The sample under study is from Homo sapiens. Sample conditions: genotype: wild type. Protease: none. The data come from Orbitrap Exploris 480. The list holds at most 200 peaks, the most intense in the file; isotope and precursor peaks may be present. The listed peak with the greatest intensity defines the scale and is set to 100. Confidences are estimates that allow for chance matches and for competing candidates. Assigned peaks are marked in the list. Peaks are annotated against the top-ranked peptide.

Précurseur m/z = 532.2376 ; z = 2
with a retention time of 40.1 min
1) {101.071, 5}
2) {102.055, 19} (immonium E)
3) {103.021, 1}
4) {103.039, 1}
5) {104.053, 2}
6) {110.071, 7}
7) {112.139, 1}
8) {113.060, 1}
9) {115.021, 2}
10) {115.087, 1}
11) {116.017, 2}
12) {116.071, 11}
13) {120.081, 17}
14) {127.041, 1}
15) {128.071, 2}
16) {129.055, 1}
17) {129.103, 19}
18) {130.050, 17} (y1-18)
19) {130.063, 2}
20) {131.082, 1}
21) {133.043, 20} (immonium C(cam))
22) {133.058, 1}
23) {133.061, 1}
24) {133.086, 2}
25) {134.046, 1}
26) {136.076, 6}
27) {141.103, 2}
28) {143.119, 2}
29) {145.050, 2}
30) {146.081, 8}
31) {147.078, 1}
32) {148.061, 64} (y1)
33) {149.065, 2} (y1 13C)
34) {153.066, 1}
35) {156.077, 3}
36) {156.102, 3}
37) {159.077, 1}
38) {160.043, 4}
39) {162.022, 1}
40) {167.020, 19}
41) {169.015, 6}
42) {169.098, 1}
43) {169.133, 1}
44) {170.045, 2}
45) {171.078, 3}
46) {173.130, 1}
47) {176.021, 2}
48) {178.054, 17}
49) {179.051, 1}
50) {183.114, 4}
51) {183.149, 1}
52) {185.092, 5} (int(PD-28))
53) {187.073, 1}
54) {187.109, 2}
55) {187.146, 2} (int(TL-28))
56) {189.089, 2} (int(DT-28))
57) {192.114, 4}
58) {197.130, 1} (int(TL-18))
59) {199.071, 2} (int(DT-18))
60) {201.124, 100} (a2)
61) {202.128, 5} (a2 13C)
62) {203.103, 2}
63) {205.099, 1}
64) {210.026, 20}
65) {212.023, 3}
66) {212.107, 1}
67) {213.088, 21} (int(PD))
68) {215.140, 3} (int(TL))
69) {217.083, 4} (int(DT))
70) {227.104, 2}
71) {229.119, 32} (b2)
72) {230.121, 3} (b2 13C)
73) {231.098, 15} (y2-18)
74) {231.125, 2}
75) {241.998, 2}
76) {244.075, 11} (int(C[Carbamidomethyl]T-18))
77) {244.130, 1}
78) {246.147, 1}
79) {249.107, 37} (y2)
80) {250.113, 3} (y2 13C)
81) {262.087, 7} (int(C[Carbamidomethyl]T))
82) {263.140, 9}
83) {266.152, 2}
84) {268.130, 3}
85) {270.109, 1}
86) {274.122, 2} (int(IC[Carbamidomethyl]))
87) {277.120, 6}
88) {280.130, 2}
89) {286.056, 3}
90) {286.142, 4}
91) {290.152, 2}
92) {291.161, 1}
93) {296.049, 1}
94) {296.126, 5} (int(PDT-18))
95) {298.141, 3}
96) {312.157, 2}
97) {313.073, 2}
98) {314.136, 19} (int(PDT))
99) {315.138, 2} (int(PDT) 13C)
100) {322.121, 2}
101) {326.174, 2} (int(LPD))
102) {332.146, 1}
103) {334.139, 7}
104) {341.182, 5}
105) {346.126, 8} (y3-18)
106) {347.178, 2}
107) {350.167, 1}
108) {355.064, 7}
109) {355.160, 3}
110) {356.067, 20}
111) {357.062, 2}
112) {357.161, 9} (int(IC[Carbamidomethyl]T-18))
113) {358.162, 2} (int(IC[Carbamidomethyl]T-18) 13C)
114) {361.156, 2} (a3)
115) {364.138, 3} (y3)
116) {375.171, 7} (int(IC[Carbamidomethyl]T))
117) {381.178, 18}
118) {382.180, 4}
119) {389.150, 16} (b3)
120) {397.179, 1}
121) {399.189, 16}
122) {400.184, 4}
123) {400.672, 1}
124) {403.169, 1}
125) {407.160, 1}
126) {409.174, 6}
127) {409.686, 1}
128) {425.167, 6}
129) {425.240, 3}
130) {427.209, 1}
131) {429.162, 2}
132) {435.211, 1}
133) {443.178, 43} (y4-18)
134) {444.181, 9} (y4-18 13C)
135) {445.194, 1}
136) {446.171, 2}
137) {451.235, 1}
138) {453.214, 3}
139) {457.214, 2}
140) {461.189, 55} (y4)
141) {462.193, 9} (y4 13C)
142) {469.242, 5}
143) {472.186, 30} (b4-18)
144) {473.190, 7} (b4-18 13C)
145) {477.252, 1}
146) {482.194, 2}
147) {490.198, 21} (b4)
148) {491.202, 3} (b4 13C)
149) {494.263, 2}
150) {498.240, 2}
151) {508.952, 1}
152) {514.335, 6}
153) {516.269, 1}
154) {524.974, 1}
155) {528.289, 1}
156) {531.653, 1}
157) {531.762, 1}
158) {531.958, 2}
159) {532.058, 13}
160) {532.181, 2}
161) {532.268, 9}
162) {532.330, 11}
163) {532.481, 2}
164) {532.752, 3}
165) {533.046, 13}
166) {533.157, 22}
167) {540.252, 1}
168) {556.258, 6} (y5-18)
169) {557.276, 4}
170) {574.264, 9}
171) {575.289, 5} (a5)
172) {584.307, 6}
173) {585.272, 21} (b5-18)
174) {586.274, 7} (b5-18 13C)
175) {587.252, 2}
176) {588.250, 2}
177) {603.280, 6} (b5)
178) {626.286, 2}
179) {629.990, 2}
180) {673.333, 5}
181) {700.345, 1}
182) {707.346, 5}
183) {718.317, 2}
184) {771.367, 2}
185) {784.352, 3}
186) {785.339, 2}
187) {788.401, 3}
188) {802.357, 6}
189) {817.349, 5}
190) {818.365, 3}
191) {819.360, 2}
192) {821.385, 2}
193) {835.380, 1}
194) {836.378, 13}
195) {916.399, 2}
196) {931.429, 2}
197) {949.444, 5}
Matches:
#1 DIC[Carbamidomethyl]TLPDTE (0.99)
Mods: carbamidomethylation on C3
Elemental formula: C43H70N10O19S
Order taken from the database: D1-I2